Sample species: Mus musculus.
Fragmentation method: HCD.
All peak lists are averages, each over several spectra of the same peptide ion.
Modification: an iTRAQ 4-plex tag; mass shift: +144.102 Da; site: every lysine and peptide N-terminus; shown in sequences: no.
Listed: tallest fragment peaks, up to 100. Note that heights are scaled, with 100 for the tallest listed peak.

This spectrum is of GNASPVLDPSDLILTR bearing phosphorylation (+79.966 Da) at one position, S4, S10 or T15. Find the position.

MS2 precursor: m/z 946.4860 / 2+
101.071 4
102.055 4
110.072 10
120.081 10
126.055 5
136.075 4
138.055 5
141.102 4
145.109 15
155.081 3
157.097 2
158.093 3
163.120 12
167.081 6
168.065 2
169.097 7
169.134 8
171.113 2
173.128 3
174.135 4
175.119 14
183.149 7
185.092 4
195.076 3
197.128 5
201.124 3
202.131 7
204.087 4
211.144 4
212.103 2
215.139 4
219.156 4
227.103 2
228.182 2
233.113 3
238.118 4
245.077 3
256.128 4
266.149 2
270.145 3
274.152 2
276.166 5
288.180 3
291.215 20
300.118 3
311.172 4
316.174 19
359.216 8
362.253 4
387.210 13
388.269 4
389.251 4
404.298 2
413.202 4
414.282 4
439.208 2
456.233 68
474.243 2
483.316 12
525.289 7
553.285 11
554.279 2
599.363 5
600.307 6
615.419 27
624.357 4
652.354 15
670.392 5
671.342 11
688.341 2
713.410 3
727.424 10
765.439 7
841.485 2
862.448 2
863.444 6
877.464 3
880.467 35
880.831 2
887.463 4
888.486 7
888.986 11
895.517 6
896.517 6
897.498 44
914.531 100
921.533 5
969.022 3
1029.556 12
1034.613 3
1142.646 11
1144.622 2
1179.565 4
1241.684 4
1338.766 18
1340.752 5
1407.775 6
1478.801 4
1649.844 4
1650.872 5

The modification is placed on S4, which gives GNAS(ph)PVLDPSDLILTR. Localization to S4 is in line with y8 at 914.531, y9 at 1029.556 and y12 at 1338.766; localization to S10 is not. For y5 at 615.419, y8 at 914.531 and y12 at 1338.766, S4 gives a match and placement on T15 gives none.

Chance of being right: 0.99
Identified fragments: [(145.11, "tag ion"), (157.10, "PS-28 internal"), (158.09, "y1-17"), (167.08, "PS-18 internal"), (169.13, "PV-28 internal"), (174.14, "a1"), (175.12, "y1"), (185.09, "PS internal"), (197.13, "PV internal"), (202.13, "b1"), (215.14, "LT internal"), (276.17, "y2"), (288.18, "a2"), (300.12, "DPS internal"), (316.17, "b2"), (359.22, "a3"), (387.21, "b3"), (389.25, "y3"), (413.20, "LDPS internal"), (456.23, "b4-98"), (553.29, "b5-98"), (554.28, "b5-98 M+1"), (615.42, "y5"), (652.35, "b6-98"), (765.44, "b7-98"), (880.47, "b8-98"), (896.52, "y8-18"), (897.50, "precursor-98^2+"), (914.53, "y8"), (1029.56, "y9"), (1142.65, "y10"), (1179.57, "b11-98"), (1338.77, "y12"), (1407.78, "y13-98")]